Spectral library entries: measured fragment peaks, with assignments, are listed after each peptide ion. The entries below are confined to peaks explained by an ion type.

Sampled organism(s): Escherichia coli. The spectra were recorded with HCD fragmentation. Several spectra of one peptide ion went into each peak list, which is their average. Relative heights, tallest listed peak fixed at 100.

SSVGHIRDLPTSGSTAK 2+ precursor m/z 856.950
129.1025 (44.20) y1-H2O
130.0864 (18.54) y1-NH3
147.1131 (39.87) y1
218.1500 (36.35) y2
319.1982 (25.68) y3
406.2310 (15.71) y4
463.2505 (19.47) y5
468.2203 (9.65) b5
483.2585 (14.08) b9++
550.2848 (20.25) y6
581.3073 (17.45) b6
688.8514 (20.57) b14-H2O++
697.8549 (21.49) b14++
730.3700 (47.73) y8-H2O
739.3742 (47.52) b15-H2O++
748.3851 (65.61) y8
774.8921 (25.42) b16-H2O++
775.3955 (30.92) b16-H2O++ iso1
783.8954 (23.81) b16++
784.3968 (29.43) b16++ iso1
847.9399 (84.29) precursor-H2O++
848.4332 (100.00) precursor-NH3++
852.4306 (47.45) b8
861.4669 (26.61) y9
965.5165 (64.94) b9
1163.6110 (17.16) b11
1307.6774 (17.79) b13
1394.6960 (21.46) b14
How sure: 0.99

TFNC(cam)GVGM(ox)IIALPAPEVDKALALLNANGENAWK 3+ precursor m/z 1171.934
249.1240 (14.75) b2
333.1939 (16.09) y2
518.2727 (14.74) y4
661.2793 (14.49) b6-H2O
679.2880 (13.49) b6
704.3402 (19.02) y6
818.3878 (18.78) y7
819.3809 (14.64) y7 iso1
889.4214 (18.89) y8
1003.4565 (41.76) y9
1027.0400 (29.92) y19++
1027.5402 (46.78) y19++ iso1
1102.5726 (17.13) y21-NH3++
1111.0890 (100.00) y21++
1116.5447 (43.23) y10
1167.6290 (36.60) y22++
1203.1505 (36.35) y23++
1229.6240 (35.51) y11
1259.6843 (37.23) y24++
1293.6445 (13.17) b12
1300.6649 (35.98) y12
1316.2366 (15.44) y25++
1386.2609 (17.26) y27-CH4SO++
1413.7457 (22.53) y13
1418.2755 (24.32) y27++
1418.7584 (40.48) y27++ iso1
1484.7814 (19.78) y14
2053.0791 (14.78) y19
2221.1921 (30.40) y21
2222.1611 (40.52) y21 iso1
How sure: 0.99